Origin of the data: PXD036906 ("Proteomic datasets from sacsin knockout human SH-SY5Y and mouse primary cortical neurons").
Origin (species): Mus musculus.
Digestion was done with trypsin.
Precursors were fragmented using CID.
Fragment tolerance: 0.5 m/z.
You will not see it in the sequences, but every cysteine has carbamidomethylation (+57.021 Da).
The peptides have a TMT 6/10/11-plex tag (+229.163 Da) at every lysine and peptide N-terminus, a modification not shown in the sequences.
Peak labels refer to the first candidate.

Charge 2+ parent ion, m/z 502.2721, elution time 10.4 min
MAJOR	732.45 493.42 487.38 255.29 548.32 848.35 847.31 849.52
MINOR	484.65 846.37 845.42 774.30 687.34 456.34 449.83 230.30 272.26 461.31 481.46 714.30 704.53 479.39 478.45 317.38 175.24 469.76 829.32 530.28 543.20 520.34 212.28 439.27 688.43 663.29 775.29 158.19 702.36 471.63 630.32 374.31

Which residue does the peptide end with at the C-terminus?
R, that is, arginine.

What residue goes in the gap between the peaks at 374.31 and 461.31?
The spacing of 87.00 matches serine (S), whose residue mass is 87.03.

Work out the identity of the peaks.
y1 +R at 175.24, y2 +P at 272.26, y4 +PS at 456.34, y6 +SS at 630.32, y7 +G at 687.34, b1 +S at 317.38, b2 +G at 374.31, b3 +S at 461.31, b4 +S at 548.32, b6 +PS at 732.45, y1-NH3 at 158.19, y4-NH3 at 439.27, b4-H2O at 530.28, a4 at 520.34, precursor-H2O++ at 493.42, y7 iso1 at 688.43

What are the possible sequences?
SGSSPSPR (confidence 0.99)